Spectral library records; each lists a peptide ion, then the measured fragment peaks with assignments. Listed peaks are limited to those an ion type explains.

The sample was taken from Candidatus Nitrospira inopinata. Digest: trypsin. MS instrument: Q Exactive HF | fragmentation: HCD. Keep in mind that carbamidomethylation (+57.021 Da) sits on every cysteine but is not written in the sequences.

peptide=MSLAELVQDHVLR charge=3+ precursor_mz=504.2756
110.072	4	immonium H
157.134	19	internal LA-CO
173.093	14	internal AE-CO
173.129	56	internal SL-CO
175.119	32	y1
183.113	5	internal SL-H2O
185.129	24	internal LA
185.165	16	internal LV-CO
191.085	52	a2
201.070	20	b2-H2O
201.087	50	internal AE
201.124	36	internal SL
213.160	6	internal LV
215.139	18	internal EL-CO
219.080	39	b2
228.134	5	internal VQ
243.134	17	internal EL
254.150	5	internal SLA-H2O
272.161	16	internal SLA
288.204	19	y2
314.153	25	b3-H2O
314.172	51	internal LAE
332.165	7	b3
375.207	11	y6-H2O++
375.699	12	y6-NH3++
384.215	6	y6++
387.272	14	y3
401.204	13	internal SLAE
413.240	6	internal AELV
427.257	5	internal LAEL
433.747	28	y7++
490.289	29	y8++
524.332	67	y4
545.805	18	y9-H2O++
554.810	14	y9++
590.329	30	y10++
639.358	46	y5
646.868	6	y11++
690.386	6	y12++
749.408	8	y6-H2O
750.391	13	y6-NH3
767.417	100	y6
849.462	4	y7-NH3
866.486	78	y7
979.570	37	y8
1108.613	20	y9
1179.650	19	y10
Probability: 99%

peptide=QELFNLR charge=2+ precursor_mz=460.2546
84.045	13	immonium E-H2O
86.097	100	immonium L/I
101.072	6	a1
102.056	4	immonium E
112.088	3	immonium R-NH3
120.081	26	immonium F
158.093	4	y1-NH3
175.119	23	y1
230.114	4	a2
240.098	13	b2-H2O
241.082	6	b2-NH3
258.108	4	b2
262.119	3	internal FN
271.177	3	y2-NH3
288.203	8	y2
353.182	4	b3-H2O
385.220	4	y3-NH3
402.247	22	y3
451.249	34	parent-H2O++
532.290	3	y4-NH3
549.315	34	y4
614.293	3	b5-H2O
662.399	27	y5
791.442	4	y6
Probability: 99%

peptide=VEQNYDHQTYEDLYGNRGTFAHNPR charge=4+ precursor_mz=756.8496
229.119	47	b2
253.093	12	internal DH
272.172	15	y2
523.274	11	y4
613.811	44	y11++
634.286	32	b5
686.835	10	y12-NH3++
695.345	78	y12++
751.886	100	y13++
759.364	24	y19+++
797.703	8	y20+++
809.399	68	y14++
852.054	14	y21+++
864.914	9	y15-H2O++
873.920	64	y15++
890.071	26	y22+++
899.450	11	y8
932.756	19	y23+++
955.453	41	y16++
975.772	27	y24+++
1005.977	72	y17++
1060.999	10	y18-H2O++
1061.494	21	y18-NH3++
1070.005	42	y18++
1138.536	33	y19++
1196.047	15	y20++
Probability: 99%

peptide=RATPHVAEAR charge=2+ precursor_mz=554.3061
110.072	6	immonium H
112.088	9	immonium R-NH3
157.109	11	y1-H2O
158.093	5	y1-NH3
175.119	47	y1
211.119	8	b2-NH3
228.146	5	b2
229.130	7	y2-NH3
235.119	4	internal PH
246.157	100	y2
282.157	18	b5++
312.167	3	b3-NH3
329.194	4	b3
331.690	10	b6++
341.686	4	y6++
367.210	7	b7++
390.212	8	y7++
429.210	3	y4-NH3
431.731	19	b8++
446.238	3	y4
467.251	9	b9++
545.302	17	y5
545.793	69	parent-NH3++
563.307	9	b5
634.380	4	a6
662.374	9	b6
682.365	3	y6
705.416	3	a7
733.412	5	b7
779.418	15	y7
834.460	16	a8
845.432	4	b8-NH3
862.454	39	b8
880.462	7	y8
905.496	4	a9
933.491	6	b9
951.503	17	y9
Probability: 99%